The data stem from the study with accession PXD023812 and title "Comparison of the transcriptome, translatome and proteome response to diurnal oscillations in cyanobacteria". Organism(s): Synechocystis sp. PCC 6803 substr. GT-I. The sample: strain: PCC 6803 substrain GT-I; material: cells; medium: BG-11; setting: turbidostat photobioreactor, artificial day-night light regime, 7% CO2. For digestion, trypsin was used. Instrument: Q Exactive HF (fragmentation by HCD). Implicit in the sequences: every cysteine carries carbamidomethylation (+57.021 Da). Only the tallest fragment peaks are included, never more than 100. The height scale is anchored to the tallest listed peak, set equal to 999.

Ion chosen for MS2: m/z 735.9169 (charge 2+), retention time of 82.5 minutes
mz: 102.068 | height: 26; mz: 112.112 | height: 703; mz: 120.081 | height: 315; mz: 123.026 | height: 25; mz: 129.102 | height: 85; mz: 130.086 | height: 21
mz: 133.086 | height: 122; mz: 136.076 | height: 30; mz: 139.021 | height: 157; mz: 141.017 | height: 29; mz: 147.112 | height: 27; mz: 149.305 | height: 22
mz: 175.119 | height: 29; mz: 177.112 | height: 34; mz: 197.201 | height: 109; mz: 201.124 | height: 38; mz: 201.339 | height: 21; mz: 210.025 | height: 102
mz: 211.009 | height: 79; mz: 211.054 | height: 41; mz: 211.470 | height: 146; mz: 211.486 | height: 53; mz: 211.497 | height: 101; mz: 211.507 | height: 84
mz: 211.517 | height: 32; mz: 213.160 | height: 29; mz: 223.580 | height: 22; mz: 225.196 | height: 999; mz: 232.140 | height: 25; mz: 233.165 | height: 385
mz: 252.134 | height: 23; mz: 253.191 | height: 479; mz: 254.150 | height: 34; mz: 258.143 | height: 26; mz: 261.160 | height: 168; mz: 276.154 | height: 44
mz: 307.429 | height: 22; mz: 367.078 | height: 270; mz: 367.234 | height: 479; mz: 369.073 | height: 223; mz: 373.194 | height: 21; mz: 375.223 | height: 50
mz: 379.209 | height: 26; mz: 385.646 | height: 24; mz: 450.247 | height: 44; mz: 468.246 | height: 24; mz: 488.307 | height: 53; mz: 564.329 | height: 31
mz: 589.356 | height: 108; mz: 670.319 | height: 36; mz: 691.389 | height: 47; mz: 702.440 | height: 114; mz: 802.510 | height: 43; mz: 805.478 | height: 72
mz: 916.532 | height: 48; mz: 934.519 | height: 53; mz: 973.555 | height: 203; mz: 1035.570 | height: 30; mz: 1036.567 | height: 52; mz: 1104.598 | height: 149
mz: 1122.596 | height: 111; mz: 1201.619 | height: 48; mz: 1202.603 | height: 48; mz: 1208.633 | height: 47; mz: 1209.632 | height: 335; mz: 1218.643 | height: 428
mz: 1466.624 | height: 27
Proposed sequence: (+26.02)-ILNMGDVLTLVEK, probability 0.80
What each peak is: 112.112 is a1 | 129.102 is y1-18 | 130.086 is y1-17 | 147.112 is y1 | 213.160 is int. VL | 225.196 is a2 | 253.191 is b2 | 258.143 is y2-18 | 276.154 is y2 | 367.234 is b3 | 375.223 is y3 | 488.307 is y4 | 589.356 is y5 | 670.319 is b6 | 702.440 is y6 | 916.532 is y8 | 973.555 is y9 | 1104.598 is y10 | 1201.619 is y11-17 | 1218.643 is y11